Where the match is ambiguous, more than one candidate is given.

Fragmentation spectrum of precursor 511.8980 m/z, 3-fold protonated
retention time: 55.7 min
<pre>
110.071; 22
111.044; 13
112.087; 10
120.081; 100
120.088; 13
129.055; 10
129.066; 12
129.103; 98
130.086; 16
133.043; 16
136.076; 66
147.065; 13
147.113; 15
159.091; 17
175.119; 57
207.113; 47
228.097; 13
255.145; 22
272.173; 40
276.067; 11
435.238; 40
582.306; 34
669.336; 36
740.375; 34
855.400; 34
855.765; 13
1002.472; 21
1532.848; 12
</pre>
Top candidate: GAC(+57.02)DKFDASFYPR
Confidence: confident, 99%
Modified residues: carbamidomethylation on C3
Theoretical neutral mass: 1532.6718 Da
Backbone bonds with an ion: 9 of 12
Protein match: coproporphyrinogen oxidase (A0A3Q7I9A2)
Organism: Solanum lycopersicum
Precursor neutral mass: 1532.672 Da
Residues whose order the peaks leave open: G1-A2, C3-K5
Peaks accounted for:
175.119	y1
272.173	y2
435.238	y3
582.306	y4
669.336	y5
740.375	y6
855.400	y7
1002.472	y8
129.066	b2
255.145	y2-NH3
276.067	internal-C(+57.02)D
112.087	immonium R-NH3
120.081	immonium F
133.043	immonium C(cam)
136.076	immonium Y

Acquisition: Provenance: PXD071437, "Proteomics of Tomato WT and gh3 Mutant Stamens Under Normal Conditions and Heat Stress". The sample material stems from Solanum lycopersicum. Recorded for this sample: strain: Micro-Tom; material: stamens from 10 mm floral buds. Peptides were produced with trypsin as the protease. The peptides were measured on Q Exactive.